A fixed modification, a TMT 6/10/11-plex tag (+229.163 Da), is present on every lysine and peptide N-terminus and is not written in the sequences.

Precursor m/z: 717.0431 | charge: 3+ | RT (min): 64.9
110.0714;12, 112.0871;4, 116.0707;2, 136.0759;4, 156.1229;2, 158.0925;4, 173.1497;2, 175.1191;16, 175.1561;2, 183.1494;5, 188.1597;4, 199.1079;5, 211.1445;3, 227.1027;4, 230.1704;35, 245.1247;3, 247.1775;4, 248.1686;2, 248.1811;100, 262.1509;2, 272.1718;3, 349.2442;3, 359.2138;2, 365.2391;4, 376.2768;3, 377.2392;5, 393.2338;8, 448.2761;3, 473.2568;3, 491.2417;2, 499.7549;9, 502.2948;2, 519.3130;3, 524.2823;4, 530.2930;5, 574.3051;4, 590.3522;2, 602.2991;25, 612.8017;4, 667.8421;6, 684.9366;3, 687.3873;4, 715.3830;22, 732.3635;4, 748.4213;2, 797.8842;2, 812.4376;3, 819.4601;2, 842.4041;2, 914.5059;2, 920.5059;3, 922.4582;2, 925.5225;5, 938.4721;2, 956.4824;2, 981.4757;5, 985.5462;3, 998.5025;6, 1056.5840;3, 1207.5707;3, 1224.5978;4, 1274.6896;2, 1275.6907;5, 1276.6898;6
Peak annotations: 175.1191 (y1+ +R), 272.1718 (y2+ +P), 998.5025 (y8+), 499.7549 (y8++), 1224.5978 (y10+ +PE), 612.8017 (y10++), 359.2138 (b1+ +E), 473.2568 (b2+ +N), 602.2991 (b3+ +E), 715.3830 (b4+ +L), 812.4376 (b5+ +P), 925.5225 (b6+ +L), 158.0925 (y1-NH3+), 981.4757 (y8-NH3+), 491.2417 (y8-NH3++), 1207.5707 (y10-NH3+), 574.3051 (a3+), 687.3873 (a4+), 112.0871 (imm(R-NH3)), 230.1704 (intact tag)
Assignment: ENELPLPEPEEQSRPR
Assignment confidence: very high, 99%
Modifications: only the fixed ones
Elemental formula: C89[13C]4H150N25[15N]O32
Monoisotopic mass: 2148.1014 Da
Share of listed intensity explained: 40%
Backbone bonds with an ion: 9 of 15
Protein: Histone-lysine N-methyltransferase 2B (KMT2B, Q9UMN6)
Position in protein: 1110-1125
Taxon: Homo sapiens
Order not shown by the fragments: P7-E8, P9-R14

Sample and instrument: The origin of the sample is Homo sapiens. The sample: strain: HUDEP2; material: cells; mixed conditions: wild type and HBB knockout. Proteins were digested with trypsin. The instrument was LTQ Orbitrap, and the fragmentation method was HCD.